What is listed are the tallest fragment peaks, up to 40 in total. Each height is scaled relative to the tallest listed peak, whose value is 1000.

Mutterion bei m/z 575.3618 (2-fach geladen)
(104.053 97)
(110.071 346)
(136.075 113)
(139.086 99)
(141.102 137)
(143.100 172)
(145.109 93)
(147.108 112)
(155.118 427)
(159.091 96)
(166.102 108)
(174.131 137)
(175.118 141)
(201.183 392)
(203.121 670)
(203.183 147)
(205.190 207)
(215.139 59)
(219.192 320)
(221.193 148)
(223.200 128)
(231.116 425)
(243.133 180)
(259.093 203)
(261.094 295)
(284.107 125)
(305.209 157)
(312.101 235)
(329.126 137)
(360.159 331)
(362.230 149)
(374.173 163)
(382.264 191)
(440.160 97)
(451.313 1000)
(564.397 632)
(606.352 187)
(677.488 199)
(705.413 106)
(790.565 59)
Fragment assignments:
451.313 y1
564.397 y2
677.488 y3
790.565 y4
231.116 b2
360.159 b3
203.121 a2
374.173 internal MEL
104.053 imm(M)
305.209 intact tag
Match: VMELLLK(+304.21) (99%)
PTMs: an iTRAQ 8-plex tag on K7; Theoretical neutral mass: 1148.7146 Da; Error: -4.8 ppm; Matched intensity: 41%; Observed mass: 1148.709 Da

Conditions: Digest: trypsin. The spectra were recorded on Q Exactive.